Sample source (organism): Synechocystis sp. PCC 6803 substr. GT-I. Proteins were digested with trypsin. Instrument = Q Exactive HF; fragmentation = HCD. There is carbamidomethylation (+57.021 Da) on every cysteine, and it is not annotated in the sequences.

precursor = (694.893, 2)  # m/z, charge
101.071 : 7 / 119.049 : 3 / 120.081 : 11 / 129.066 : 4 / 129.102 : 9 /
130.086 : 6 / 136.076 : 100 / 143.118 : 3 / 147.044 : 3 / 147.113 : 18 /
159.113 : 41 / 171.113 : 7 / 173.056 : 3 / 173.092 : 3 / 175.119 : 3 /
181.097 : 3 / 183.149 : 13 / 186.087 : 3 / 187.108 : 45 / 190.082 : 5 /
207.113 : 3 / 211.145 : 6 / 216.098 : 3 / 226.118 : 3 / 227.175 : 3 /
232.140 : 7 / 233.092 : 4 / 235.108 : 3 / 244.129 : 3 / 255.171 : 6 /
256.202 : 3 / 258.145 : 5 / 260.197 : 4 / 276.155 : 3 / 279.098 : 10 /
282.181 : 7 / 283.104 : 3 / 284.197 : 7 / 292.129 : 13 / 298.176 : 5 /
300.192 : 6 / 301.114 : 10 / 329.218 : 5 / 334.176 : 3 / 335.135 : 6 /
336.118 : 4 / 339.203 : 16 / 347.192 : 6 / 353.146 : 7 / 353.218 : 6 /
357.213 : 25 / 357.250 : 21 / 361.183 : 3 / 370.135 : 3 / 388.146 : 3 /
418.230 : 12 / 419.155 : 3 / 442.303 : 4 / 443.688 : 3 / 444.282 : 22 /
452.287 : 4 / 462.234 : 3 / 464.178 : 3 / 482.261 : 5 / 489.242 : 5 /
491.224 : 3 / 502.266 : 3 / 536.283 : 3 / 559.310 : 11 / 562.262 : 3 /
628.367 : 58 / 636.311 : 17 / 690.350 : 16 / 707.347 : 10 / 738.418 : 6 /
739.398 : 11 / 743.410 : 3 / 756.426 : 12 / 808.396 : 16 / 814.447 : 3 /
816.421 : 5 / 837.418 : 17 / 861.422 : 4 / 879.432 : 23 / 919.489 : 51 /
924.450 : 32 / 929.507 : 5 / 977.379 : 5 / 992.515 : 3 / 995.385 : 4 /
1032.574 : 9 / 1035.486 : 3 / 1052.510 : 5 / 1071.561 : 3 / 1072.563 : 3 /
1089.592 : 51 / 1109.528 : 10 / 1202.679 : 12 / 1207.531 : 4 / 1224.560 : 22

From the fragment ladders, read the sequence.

Precursor: m/z 694.893; charge: 2+; neutral mass: 1387.771 Da.

The y ladder begins at 19.018 (water plus a proton) and is read from the C-terminus:
y1 147.113: +128.095 = K
y2 276.155: +129.042 = E
y3 347.192: +71.037 = A
y4 418.230: +71.038 = A
y6 628.367: +210.137 = maybe L/I + P; order not shown
y7 756.426: +128.059 = Q
y8 919.489: +163.063 = Y
y9 1032.574: +113.085 = L/I
y10 1089.592: +57.018 = G
y11 1202.679: +113.087 = L/I
From the final y ion to the whole peptide (MH+): 186.10 = maybe S + V; order not shown

b ions: N-terminus first, starting mass one proton (1.007):
b2 187.108: +186.101 = maybe S + V; order not shown
b3 300.192: +113.084 = L/I
b4 357.213: +57.021 = G

Together the steps give [186.101 Da]LGLYQ[210.137 Da]AAEK, with each open stretch written as its mass. L = Leu or Ile.

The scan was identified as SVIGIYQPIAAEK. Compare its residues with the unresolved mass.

- SV: calculated 186.100, observed 186.101
- PI: calculated 210.137, observed 210.137
Total: 1387.771 Da calculated, 1387.771 Da from the precursor.

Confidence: 99%
Marked peaks:
y1	147.113
y2	276.155
y3	347.192
y4	418.230
y6	628.367
y7	756.426
y8	919.489
y9	1032.574
y10	1089.592
y11	1202.679
b2	187.108
b3	300.192
b4	357.213
y1-18	129.102
y1-17	130.086
y2-18	258.145
y7-18	738.418
y7-17	739.398
y10-17	1072.563
b3-18	282.181
b4-18	339.203
b5-18	452.287
b7-18	743.410
a2	159.113
a4	329.218
int(IG-28)	143.118
int(IG)	171.113
int(PI-28)	183.149
int(PI)	211.145
int(QP)	226.118
int(IGI)	284.197
int(GIY)	334.176
int(PIAA)	353.218
int(GIYQ)	462.234
int(PIAAE)	482.261
int(IYQP)	502.266
imm Q	101.071
imm Y	136.076
Probably mixed in: FSGAQAEGCSPIATAFQEGR, charge 3, m/z 695.32; its peaks: y1 175.119, y2 232.140, b2 235.108, b3 292.129, y3 361.183, y4 489.242, b5 491.224, b6 562.262, y5 636.311, y6 707.347, y7 808.396, y8 879.432, y9 992.515, b10 995.385